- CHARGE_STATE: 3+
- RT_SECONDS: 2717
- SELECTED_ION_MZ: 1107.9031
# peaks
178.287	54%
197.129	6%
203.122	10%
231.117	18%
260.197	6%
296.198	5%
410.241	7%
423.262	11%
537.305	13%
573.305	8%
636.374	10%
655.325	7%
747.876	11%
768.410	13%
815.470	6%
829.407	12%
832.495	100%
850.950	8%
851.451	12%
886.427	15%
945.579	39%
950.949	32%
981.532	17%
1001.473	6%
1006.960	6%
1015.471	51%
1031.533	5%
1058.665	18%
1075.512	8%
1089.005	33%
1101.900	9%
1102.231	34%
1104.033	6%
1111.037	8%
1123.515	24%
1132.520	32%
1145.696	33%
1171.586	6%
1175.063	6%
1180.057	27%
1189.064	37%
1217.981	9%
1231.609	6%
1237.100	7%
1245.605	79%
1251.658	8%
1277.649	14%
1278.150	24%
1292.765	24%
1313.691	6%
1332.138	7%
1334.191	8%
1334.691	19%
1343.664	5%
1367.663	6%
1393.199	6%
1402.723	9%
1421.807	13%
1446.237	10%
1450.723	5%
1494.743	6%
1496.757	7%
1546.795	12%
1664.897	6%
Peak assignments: 197.129 = internal PV, 203.122 = a(2), 231.117 = b(2), 260.197 = y(2), 296.198 = internal PVV, 410.241 = internal PVVN, 423.262 = y(3), 537.305 = y(4), 573.305 = internal PVVNY, 636.374 = y(5), 655.325 = b(6), 747.876 = b(14)^2, 768.410 = b(7), 815.470 = y(7)-NH3, 829.407 = b(15)^2, 832.495 = y(7), 886.427 = b(16)^2, 945.579 = y(8), 950.949 = b(17)^2, 981.532 = b(9), 1006.960 = b(18)-NH3^2, 1015.471 = b(18)^2, 1058.665 = y(9), 1089.005 = b(19)^2, 1101.900 = precursor-H2O^3, 1102.231 = precursor-NH3^3, 1123.515 = b(20)-H2O^2, 1132.520 = b(20)^2, 1145.696 = y(10), 1180.057 = b(21)-H2O^2, 1189.064 = b(21)^2, 1237.100 = b(22)-NH3^2, 1245.605 = b(22)^2, 1277.649 = y(22)^2, 1278.150 = y(22)^2+i, 1292.765 = y(11), 1334.191 = y(23)^2, 1334.691 = y(23)^2+i, 1343.664 = b(24)^2, 1393.199 = b(25)^2, 1402.723 = y(24)^2, 1421.807 = y(12), 1446.237 = y(25)^2, 1494.743 = b(14), 1496.757 = y(26)^2, 1664.897 = y(14)
Proposed peptide: VMVTSHLGRPTEGEYNEEFSLLPVVNYLK, probability 0.99
Mods: none
Molecular formula: C150H233N37O46S
Calculated monoisotopic mass: 3320.6751 Da
Precursor mass error: +3.7 ppm
Share of listed intensity explained: 83%
Backbone bonds with an ion: 20 of 28
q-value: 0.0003
Source protein: Phosphoglycerate kinase (pgk, Q8XD03)
Protein positions: 54-82
Order not shown by the fragments: V1-M2, G8-R9, P10-E14, P23-V24, L28-K29

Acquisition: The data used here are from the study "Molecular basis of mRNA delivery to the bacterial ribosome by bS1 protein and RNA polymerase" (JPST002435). The sample material stems from Escherichia coli. Proteolytic enzyme: trypsin. Measured on Orbitrap Fusion Lumos (HCD).